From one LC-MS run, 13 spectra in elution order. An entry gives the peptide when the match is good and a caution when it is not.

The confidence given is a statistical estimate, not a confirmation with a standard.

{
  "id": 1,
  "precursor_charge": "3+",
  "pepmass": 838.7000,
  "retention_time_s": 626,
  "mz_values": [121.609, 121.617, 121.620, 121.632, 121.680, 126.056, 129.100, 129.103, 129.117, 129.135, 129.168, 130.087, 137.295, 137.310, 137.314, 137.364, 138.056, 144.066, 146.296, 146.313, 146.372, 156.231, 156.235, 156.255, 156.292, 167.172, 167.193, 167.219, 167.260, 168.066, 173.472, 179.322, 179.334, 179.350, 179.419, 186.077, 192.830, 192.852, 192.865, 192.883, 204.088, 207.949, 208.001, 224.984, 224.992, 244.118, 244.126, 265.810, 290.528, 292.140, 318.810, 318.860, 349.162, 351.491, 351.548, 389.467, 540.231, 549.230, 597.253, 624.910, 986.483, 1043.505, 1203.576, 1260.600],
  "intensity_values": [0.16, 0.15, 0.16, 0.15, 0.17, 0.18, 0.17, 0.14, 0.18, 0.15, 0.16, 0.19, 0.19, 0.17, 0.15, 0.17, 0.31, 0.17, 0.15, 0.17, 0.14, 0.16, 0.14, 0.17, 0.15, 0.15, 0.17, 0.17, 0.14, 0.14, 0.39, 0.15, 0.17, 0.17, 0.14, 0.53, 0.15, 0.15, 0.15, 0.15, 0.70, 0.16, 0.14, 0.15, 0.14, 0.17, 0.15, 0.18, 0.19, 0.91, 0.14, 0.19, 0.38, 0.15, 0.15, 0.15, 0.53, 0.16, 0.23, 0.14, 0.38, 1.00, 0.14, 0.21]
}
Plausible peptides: unknown
Measured neutral mass: 2513.078 Da

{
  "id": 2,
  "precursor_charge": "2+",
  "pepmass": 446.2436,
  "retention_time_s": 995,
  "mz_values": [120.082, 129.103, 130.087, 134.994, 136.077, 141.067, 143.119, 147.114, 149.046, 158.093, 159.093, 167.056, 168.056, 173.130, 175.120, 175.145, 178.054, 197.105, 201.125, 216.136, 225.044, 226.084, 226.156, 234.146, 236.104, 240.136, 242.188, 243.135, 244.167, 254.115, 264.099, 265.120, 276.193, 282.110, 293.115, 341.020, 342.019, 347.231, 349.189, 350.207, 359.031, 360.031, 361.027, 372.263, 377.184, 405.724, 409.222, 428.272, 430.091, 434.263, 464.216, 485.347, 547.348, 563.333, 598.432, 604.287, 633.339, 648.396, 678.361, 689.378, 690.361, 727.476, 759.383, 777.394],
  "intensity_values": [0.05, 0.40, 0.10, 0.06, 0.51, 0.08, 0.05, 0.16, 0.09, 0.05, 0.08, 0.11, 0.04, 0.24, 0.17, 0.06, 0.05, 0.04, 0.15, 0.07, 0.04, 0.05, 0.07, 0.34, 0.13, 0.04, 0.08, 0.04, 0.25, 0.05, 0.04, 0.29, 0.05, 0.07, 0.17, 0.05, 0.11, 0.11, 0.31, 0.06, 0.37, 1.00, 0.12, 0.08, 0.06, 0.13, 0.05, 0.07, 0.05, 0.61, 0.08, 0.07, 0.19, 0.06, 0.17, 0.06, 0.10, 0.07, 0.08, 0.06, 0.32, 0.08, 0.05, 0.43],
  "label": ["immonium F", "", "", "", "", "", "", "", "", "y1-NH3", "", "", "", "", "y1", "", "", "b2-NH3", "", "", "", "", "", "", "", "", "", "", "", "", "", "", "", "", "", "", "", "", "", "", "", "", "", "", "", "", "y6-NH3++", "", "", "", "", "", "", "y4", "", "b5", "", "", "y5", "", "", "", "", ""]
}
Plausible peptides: {"GRDFQLR": "likely"}
Measured neutral mass: 890.473 Da

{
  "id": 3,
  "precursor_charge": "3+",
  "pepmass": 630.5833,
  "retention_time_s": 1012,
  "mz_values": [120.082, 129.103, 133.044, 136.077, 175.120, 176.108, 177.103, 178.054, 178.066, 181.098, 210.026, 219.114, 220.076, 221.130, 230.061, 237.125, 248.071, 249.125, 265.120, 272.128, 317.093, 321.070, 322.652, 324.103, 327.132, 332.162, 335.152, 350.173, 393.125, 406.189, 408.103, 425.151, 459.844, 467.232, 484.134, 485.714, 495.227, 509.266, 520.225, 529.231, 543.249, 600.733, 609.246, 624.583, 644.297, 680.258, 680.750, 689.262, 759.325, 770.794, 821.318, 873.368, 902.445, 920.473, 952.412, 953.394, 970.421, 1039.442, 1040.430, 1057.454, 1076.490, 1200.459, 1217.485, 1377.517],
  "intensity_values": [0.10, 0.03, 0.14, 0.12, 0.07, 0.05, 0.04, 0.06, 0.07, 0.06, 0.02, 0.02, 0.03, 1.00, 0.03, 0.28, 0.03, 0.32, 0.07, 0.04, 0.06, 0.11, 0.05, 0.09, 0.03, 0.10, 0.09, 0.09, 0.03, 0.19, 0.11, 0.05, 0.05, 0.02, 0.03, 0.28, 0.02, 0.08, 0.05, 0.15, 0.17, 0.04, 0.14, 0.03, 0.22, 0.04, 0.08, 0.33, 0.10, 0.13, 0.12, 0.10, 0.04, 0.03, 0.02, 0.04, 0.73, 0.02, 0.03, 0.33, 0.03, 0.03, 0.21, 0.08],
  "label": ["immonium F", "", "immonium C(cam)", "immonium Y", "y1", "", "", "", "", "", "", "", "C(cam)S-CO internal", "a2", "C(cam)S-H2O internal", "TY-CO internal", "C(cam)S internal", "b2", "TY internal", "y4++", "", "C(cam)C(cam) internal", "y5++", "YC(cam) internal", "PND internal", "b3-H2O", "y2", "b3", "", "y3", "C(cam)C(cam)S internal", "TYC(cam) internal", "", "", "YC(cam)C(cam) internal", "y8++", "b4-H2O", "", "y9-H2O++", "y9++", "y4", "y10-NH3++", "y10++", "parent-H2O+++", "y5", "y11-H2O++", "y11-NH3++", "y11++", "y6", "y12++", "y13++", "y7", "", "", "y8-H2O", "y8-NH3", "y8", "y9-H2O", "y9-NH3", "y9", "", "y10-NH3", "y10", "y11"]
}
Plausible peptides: {"TFTYC(cam)C(cam)SPNDTHAC(cam)R": "confident"}
Modified residues: carbamidomethylation on C5, carbamidomethylation on C6 and carbamidomethylation on C14
Elemental formula: C76H112N24O27S3
Intensity explained: 90%
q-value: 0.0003
Measured neutral mass: 1888.728 Da
Order taken from the database: T1-F2

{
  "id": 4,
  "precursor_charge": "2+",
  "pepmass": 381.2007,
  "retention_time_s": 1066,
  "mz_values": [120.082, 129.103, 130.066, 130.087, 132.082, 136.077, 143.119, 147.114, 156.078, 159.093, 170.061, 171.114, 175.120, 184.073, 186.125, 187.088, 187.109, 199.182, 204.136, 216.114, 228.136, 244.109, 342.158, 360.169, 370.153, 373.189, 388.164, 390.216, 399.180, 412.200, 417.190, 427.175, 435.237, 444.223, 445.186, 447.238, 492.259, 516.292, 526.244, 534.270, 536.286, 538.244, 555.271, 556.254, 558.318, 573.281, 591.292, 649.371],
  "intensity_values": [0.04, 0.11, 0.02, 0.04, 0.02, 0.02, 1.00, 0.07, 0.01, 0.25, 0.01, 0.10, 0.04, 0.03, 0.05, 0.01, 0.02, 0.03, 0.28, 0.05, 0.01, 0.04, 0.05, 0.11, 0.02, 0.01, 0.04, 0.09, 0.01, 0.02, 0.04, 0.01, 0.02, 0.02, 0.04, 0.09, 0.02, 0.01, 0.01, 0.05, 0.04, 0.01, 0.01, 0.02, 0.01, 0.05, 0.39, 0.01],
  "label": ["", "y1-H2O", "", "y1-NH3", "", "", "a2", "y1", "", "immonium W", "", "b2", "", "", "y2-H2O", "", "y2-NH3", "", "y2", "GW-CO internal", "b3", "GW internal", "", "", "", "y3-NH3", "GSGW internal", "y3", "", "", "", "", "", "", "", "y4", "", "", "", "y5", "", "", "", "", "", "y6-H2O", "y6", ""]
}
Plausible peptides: {"GIGSGWGK": "probable"}
Modified residues: none
Elemental formula: C34H52N10O10
Intensity explained: 79%
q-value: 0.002
Measured neutral mass: 760.387 Da
Order taken from the database: G1-I2

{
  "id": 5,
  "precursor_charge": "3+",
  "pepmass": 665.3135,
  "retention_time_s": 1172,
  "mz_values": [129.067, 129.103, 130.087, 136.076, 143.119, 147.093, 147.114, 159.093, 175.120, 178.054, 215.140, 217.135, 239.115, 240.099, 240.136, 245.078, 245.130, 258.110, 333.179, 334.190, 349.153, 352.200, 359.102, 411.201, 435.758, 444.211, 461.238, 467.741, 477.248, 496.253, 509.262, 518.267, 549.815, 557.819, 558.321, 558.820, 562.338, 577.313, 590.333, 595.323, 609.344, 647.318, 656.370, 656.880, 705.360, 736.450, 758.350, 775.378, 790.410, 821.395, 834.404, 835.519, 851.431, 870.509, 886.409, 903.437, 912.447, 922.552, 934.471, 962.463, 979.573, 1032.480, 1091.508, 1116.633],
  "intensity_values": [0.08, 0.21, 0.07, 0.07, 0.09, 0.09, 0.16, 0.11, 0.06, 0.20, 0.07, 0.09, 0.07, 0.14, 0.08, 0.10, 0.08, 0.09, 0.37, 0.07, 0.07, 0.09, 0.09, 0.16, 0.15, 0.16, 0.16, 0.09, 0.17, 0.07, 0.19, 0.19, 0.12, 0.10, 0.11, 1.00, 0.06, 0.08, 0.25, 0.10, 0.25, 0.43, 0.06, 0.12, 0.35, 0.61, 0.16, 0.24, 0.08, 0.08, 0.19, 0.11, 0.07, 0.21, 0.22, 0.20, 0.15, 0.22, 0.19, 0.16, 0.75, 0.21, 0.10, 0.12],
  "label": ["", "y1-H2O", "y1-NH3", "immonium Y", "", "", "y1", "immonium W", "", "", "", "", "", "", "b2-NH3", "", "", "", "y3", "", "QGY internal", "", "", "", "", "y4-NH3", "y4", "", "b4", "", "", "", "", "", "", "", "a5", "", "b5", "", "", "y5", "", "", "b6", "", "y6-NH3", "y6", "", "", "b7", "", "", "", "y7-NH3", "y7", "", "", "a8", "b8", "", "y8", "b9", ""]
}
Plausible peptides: {"KQGYIDEQEQQWQGEK": "confident"}
Modified residues: none
Elemental formula: C86H128N24O31
Intensity explained: 40%
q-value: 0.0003
Measured neutral mass: 1992.919 Da
Order taken from the database: K1-Y4, G14-E15

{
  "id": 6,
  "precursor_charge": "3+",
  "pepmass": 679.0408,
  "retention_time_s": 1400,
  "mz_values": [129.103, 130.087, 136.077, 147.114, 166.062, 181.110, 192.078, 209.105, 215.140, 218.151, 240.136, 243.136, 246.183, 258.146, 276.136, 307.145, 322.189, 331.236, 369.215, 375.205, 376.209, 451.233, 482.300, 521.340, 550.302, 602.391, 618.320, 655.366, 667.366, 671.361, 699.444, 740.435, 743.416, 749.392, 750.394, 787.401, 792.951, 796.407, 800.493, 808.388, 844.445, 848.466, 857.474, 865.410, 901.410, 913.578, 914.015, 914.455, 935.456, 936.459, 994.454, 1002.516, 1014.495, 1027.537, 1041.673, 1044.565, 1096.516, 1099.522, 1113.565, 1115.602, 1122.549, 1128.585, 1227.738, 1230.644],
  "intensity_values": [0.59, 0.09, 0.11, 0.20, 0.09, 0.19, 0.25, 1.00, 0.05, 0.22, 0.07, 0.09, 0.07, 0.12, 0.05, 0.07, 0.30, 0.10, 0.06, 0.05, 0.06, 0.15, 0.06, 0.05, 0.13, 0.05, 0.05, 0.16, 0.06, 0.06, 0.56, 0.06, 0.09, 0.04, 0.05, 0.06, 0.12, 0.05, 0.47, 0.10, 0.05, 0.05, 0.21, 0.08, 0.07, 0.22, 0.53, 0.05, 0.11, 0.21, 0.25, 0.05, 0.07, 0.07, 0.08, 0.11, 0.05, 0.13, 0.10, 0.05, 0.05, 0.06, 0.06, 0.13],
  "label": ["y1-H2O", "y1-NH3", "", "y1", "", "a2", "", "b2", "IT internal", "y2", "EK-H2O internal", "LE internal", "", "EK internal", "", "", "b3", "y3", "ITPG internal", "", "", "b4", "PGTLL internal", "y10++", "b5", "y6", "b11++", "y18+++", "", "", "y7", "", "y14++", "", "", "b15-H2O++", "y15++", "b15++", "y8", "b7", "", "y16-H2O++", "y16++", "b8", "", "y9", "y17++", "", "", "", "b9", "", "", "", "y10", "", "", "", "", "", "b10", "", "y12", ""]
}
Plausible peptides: {"AHLEVEEGEKITPGTLLAK": "confident"}
Modified residues: none
Elemental formula: C90H151N23O30
Intensity explained: 74%
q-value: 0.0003
Measured neutral mass: 2034.101 Da
Order taken from the database: G14-T15
Probable co-eluting peptide: KWENVEDIVVK [z=2] - y2 246.183, b7 901.410, b8 1014.495, y9 1044.565, b9 1113.565, y10 1230.644

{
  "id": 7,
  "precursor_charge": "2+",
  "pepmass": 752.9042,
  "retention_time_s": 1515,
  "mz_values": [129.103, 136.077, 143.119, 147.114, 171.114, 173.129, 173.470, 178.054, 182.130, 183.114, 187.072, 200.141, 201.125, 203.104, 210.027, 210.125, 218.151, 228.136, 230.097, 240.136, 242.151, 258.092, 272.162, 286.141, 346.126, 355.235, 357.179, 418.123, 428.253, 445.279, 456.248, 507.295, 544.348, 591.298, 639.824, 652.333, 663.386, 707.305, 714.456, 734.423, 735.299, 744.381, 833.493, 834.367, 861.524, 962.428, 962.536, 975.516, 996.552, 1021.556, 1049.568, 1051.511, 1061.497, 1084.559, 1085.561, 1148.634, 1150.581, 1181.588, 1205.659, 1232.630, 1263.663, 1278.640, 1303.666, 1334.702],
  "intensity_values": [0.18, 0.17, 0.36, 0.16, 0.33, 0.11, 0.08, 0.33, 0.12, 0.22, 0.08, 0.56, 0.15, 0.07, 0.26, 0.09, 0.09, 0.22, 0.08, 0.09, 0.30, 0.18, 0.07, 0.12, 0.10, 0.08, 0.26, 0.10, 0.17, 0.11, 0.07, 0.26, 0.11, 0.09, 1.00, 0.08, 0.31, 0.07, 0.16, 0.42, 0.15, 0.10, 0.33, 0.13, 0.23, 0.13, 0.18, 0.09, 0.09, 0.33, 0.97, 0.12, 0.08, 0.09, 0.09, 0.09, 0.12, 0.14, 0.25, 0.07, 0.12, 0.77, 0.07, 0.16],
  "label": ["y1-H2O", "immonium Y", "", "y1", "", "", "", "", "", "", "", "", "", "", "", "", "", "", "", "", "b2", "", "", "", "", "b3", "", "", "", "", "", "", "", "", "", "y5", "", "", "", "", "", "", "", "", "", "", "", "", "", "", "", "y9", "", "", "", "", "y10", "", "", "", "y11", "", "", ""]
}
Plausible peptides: {"LQIVNGDIYINDK": "probable"}
Modified residues: none
Elemental formula: C67H109N17O22
Intensity explained: 11%
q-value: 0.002
Measured neutral mass: 1503.794 Da
Order taken from the database: L1-Q2, N5-I8, Y9-D12

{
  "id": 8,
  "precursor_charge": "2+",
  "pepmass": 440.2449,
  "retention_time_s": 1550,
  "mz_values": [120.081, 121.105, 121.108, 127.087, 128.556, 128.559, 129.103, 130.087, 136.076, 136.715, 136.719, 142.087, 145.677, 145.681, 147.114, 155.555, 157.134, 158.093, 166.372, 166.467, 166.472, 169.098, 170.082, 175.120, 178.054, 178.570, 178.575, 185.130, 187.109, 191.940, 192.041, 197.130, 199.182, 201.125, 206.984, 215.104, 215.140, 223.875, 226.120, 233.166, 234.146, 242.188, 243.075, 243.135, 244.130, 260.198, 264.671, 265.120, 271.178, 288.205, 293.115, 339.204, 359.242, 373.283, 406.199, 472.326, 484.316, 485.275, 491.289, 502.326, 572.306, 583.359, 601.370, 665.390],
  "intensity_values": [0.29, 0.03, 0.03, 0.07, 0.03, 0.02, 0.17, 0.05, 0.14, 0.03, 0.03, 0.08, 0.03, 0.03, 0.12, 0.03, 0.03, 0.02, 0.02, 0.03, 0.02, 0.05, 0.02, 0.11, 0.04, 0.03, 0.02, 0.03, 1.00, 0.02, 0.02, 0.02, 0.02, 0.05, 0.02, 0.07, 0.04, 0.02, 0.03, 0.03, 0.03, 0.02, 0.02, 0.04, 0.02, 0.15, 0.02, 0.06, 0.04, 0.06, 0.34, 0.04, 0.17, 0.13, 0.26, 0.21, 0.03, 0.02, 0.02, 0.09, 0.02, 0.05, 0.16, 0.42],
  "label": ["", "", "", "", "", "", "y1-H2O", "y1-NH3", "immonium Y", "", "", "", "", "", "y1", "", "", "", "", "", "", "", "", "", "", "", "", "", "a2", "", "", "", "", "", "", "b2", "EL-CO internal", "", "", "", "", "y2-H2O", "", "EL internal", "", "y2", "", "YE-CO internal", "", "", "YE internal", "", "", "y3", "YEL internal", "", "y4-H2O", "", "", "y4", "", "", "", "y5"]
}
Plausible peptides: {"DVYELLK": "probable"}
Modified residues: none
Elemental formula: C41H66N8O13
Intensity explained: 58%
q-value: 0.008
Measured neutral mass: 878.475 Da
Order taken from the database: D1-V2

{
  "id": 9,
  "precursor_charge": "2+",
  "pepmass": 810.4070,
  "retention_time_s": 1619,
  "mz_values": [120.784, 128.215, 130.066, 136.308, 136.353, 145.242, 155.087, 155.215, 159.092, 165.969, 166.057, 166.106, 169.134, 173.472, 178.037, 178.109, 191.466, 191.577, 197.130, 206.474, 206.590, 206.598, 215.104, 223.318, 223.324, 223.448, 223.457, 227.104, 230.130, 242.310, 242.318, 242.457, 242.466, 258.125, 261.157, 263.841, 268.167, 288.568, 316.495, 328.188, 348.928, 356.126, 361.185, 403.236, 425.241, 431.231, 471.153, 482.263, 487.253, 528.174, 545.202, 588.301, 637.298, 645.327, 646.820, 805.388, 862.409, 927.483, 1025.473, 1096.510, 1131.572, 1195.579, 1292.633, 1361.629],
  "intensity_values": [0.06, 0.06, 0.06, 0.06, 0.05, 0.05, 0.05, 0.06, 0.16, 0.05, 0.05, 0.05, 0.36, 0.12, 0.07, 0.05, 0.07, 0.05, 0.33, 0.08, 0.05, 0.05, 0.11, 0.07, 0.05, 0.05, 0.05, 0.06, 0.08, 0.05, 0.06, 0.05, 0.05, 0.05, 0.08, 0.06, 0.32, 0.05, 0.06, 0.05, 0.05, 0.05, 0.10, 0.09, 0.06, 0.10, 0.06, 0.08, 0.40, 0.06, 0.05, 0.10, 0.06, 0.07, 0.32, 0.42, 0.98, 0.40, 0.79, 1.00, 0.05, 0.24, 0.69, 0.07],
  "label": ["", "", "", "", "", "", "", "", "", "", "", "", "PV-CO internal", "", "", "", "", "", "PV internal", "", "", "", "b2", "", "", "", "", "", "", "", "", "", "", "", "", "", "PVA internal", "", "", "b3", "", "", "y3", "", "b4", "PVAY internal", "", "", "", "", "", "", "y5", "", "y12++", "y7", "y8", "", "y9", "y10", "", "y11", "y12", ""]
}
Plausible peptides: {"VDIPVAYGPAFEGER": "confident"}
Modified residues: none
Elemental formula: C74H110N18O23
Intensity explained: 61%
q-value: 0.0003
Measured neutral mass: 1618.799 Da
Order taken from the database: V1-D2, P9-A10, F11-E12, G13-R15
Probable co-eluting peptide: WADDGFPELTPENK [z=2] - b2 258.125, y2 261.157, y4 487.253, b5 545.202, y5 588.301, y8 927.483, y10 1131.572, y12 1361.629

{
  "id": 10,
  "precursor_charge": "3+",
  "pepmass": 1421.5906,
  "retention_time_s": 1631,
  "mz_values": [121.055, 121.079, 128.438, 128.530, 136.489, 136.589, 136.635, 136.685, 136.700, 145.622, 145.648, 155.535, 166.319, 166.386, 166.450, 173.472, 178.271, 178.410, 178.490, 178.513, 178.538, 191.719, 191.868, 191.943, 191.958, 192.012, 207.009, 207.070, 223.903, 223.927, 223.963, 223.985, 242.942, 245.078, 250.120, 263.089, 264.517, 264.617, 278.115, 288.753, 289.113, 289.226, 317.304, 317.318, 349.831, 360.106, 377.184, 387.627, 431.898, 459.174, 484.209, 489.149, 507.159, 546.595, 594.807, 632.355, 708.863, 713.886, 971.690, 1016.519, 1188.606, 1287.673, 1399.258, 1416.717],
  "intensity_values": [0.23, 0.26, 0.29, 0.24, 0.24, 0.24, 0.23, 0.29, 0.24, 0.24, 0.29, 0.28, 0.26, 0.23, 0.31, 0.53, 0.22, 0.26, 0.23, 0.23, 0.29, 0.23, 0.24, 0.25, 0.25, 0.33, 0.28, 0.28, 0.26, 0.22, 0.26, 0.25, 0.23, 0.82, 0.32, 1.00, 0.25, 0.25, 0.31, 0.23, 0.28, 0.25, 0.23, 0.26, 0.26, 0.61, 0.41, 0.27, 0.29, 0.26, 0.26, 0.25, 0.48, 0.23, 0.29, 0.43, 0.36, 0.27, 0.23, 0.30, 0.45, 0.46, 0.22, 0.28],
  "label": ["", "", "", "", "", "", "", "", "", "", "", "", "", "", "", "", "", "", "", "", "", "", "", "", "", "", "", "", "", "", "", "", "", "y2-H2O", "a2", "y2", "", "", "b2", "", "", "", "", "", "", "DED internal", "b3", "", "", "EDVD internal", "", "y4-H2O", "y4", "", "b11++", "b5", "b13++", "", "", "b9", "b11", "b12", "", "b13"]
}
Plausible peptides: {"NYVVRPTADTAVEAGAEGVEDAEWGHGEDEEEEDVDEDE": "possible"}
Measured neutral mass: 4261.750 Da

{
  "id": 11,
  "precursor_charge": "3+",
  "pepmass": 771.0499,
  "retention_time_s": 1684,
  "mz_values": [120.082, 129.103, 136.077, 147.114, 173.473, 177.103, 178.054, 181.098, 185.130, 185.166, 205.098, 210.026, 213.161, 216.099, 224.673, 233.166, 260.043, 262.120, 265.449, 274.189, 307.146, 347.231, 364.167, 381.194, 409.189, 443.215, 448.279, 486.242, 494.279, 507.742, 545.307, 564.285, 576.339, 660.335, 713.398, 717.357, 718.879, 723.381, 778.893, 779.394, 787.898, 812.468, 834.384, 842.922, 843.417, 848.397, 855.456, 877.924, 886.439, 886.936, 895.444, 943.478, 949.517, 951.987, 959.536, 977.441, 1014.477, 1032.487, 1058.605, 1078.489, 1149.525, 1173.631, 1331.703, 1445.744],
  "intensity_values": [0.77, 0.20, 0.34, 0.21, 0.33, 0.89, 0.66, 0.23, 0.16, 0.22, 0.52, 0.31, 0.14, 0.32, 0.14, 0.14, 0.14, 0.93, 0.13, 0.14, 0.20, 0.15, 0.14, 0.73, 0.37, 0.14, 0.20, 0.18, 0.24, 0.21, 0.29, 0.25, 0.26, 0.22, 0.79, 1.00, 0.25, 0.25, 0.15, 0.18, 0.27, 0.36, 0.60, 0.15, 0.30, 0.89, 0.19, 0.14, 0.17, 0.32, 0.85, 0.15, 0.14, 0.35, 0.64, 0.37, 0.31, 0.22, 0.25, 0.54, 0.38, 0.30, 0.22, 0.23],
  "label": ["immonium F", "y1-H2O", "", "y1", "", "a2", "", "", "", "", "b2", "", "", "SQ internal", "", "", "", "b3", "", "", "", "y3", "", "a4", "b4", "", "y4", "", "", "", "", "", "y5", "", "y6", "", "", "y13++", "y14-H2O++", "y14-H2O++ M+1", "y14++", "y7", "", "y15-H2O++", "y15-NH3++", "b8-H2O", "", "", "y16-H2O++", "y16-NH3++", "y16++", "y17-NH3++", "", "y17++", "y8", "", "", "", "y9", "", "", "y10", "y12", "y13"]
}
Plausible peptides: {"GFGFISQENGTDVFVHQTSIK": "confident"}
Modified residues: none
Elemental formula: C104H155N27O33
Intensity explained: 58%
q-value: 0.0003
Measured neutral mass: 2310.128 Da
Order taken from the database: G1-F2, S6-Q7, G10-T11, S19-I20

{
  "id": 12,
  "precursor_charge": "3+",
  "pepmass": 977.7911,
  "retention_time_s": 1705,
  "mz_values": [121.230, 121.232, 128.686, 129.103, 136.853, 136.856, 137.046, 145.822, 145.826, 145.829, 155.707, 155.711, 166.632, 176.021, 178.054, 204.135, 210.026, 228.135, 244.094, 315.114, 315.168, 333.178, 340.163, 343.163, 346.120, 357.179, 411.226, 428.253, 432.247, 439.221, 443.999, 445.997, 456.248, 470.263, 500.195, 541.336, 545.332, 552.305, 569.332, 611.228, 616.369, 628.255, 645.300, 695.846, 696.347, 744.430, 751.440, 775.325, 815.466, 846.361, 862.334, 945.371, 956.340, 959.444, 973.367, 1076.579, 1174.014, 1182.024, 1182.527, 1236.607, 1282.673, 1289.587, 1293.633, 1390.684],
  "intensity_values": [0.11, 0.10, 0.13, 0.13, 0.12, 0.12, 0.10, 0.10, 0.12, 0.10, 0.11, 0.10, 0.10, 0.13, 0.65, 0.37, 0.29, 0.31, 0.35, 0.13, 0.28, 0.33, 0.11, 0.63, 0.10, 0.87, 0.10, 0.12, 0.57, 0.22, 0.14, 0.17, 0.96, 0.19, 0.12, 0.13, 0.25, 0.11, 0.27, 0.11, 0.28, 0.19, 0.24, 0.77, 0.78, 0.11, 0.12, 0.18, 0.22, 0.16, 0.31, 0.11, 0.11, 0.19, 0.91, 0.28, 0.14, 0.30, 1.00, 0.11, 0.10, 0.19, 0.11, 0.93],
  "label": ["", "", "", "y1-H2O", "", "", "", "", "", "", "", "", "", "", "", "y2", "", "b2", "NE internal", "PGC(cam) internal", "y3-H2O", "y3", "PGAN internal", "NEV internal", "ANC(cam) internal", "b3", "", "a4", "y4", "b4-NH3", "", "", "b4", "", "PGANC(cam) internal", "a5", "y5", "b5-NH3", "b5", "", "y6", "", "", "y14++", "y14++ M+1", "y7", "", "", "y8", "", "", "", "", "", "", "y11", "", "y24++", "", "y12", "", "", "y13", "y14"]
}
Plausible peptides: {"INEVLPGANC(cam)GAC(cam)GQPGC(cam)GGFAQAIVEGK": "confident"}
Modified residues: carbamidomethylation on C10, carbamidomethylation on C13 and carbamidomethylation on C18
Elemental formula: C122H195N37O41S3
Intensity explained: 59%
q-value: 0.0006
Measured neutral mass: 2930.351 Da
Order taken from the database: I1-N2, P6-Q15, G19-F21, G28-K29

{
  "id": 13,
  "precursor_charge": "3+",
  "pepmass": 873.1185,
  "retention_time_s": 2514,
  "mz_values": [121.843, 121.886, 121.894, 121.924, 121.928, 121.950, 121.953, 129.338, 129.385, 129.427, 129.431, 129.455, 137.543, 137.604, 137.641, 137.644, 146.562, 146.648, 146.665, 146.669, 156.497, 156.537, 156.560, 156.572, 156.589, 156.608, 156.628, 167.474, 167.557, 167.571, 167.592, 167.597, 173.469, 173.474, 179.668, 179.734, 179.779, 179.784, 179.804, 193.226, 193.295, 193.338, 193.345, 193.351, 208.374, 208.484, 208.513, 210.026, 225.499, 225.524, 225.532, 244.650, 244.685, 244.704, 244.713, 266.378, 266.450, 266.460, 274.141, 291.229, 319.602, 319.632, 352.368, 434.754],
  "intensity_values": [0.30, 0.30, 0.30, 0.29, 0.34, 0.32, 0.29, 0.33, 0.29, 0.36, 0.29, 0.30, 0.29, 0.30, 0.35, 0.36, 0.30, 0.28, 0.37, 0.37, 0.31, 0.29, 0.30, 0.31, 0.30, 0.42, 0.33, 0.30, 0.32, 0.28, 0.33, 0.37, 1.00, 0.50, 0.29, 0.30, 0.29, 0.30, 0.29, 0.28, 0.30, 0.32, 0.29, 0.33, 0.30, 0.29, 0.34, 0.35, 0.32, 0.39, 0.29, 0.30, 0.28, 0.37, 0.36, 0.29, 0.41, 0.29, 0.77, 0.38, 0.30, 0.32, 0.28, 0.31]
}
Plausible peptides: no confident match
Measured neutral mass: 2616.334 Da

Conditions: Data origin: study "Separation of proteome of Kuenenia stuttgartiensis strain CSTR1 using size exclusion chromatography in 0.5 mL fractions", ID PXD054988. The sample analysed here came from Candidatus Kuenenia stuttgartensis. Conditions of this sample: run type: fraction series; strain: CSTR1; material: cell extract; extract: size exclusion fraction F3 (0.5 mL); fraction: F3. Digest: trypsin. MS2 spectra: HCD, acquired on Orbitrap Fusion.